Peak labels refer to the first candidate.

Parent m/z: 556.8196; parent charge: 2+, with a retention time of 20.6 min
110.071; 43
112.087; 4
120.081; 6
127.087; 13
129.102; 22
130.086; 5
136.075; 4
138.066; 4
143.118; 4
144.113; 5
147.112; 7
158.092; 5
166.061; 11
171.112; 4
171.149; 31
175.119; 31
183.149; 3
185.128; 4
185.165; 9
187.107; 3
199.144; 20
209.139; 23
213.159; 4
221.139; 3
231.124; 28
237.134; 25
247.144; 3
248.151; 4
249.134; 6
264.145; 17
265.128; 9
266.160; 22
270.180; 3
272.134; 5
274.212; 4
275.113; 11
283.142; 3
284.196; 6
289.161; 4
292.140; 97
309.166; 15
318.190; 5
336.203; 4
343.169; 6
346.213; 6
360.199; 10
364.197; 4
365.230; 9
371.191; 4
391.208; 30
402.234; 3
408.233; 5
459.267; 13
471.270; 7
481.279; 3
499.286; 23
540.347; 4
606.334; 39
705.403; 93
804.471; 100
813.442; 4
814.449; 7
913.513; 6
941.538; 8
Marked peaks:
110.071  Imm-H
112.087  Imm-R-NH3
120.081  Imm-F
143.118  internal VA-CO
144.113  a1
158.092  y1-NH3
171.112  internal VA
171.149  internal VV-CO
175.119  y1
199.144  internal VV
209.139  internal HV-CO
237.134  internal HV
247.144  internal VF
272.134  y2-NH3
289.161  y2
292.140  b2-NH3
309.166  b2
336.203  internal HVV
343.169  y3-NH3
346.213  internal VVF
360.199  y3
391.208  b3-NH3
408.233  b3
459.267  y4
471.270  y8^2+
606.334  y5
705.403  y6
804.471  y7
941.538  y8
Possible identities:
1. K[Carbamyl]HVVFVANR, probability 60%
2. [Carbamyl]-KHVVFVANR, probability 30%

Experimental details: Species: Prorocentrum donghaiense. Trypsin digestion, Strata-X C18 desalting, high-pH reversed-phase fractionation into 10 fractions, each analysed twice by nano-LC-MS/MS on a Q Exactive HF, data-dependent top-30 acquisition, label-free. Sample conditions: material: cells (field phytoplankton); setting: coastal sea, dinoflagellate bloom area; extract: tryptic peptides, high-pH reversed-phase fraction. Proteins were cut into peptides with trypsin. Setup: Q Exactive HF, HCD.